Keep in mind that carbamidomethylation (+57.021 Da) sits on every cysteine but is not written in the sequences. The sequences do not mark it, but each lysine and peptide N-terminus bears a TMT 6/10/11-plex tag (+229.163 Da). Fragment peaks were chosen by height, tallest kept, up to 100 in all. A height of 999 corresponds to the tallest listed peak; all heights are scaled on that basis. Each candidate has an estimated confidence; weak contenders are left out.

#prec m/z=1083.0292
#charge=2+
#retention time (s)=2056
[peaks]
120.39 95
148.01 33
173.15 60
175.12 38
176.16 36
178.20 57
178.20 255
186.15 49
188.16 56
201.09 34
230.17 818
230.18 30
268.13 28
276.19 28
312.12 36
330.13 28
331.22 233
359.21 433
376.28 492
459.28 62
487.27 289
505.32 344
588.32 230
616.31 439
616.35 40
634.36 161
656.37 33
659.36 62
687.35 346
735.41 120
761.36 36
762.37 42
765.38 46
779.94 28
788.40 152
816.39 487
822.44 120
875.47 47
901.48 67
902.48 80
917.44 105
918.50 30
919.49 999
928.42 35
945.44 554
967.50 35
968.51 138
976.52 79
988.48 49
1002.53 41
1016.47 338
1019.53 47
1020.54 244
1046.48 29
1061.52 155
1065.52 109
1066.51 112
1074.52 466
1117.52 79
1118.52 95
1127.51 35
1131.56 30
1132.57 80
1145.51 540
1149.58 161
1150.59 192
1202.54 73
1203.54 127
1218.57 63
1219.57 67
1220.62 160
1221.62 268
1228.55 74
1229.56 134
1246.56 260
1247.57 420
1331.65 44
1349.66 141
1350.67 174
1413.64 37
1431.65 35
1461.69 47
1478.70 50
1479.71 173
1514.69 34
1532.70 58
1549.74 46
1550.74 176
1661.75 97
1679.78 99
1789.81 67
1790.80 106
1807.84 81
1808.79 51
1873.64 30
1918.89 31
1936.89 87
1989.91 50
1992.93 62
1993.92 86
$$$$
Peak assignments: y6 at 919.49, whole tag at 230.17, b6 at 945.44, b8 at 1145.51, y1 at 376.28, b5 at 816.39, p-NH3++ at 1074.52, b3 at 616.31, b1 at 359.21, b4 at 687.35, y2 at 505.32, b7 at 1016.47, b2 at 487.27, b9 at 1246.56, y7 at 1020.54, a1 at 331.22, a3 at 588.32, y8 13C at 1150.59, y10 13C at 1350.67, y3 at 634.36, y8 at 1149.58, y9 at 1220.62, a5 at 788.40, y10 at 1349.66, y4 at 735.41, y5 at 822.44, a6 at 917.44, y13-NH3 at 1661.75, a8 13C at 1118.52, a8 at 1117.52, b9-H2O at 1228.55, y6-H2O at 901.48, a9 13C at 1219.57, a9 at 1218.57, a4 at 659.36, a2 at 459.28, y12-NH3 at 1532.70, y11 at 1478.70, a7 at 988.48, y12 at 1549.74, y10-H2O at 1331.65, y7-H2O at 1002.53, y3-H2O at 616.35, internal-EAE-H2O at 312.12, b8-H2O at 1127.51, internal-EA at 201.09, y8-H2O at 1131.56, internal-EAE at 330.13
Suggested sequence: EQEAEEAETPSTEEK 0.99
PTMs: only the fixed ones
Molecular formula: C84[13C]8H147N19[15N]2O38
Precursor error: +0.6 ppm
Matched intensity: 71%
Bonds covered: 14 of 14
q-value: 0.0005
Source protein: m7GpppX diphosphatase (Dcps, Q9DAR7)
Position in protein: 13-27
Precursor neutral mass: 2164.044 Da
Residues the ladder does not order: none

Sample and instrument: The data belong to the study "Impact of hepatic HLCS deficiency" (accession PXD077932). The sample was obtained from Mus musculus. The sample: run type: fraction series; material: liver; genotype: Hlcs floxed; time: 24 h fasted; tmt mix: eGFP-injected control and iCre-injected Hlcs liver knockout; fraction: 22. Peptides were generated by digestion with trypsin. Fragmentation by HCD; spectra measured on Orbitrap Fusion Lumos.